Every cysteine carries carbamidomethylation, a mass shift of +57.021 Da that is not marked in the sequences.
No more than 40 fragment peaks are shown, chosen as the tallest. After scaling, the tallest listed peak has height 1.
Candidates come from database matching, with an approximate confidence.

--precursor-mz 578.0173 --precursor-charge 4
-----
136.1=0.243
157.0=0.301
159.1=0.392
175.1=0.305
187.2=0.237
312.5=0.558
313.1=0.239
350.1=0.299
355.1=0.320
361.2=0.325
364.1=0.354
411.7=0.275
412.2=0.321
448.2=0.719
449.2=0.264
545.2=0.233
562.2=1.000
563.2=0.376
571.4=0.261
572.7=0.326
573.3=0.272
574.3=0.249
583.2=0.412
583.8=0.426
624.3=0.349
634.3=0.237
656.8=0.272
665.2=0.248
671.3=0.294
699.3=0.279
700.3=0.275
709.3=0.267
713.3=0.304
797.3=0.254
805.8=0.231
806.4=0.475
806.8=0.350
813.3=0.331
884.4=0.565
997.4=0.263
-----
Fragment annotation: -
Call: no confident match
Measured neutral mass: 2308.040 Da

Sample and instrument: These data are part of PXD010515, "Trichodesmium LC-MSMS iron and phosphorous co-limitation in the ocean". Source organism: Trichodesmium erythraeum IMS101. Recorded for this sample: strain: IMS101. Digestion: trypsin. MS instrument: Orbitrap Fusion. MS2 resolution: low (0.5 m/z tolerance).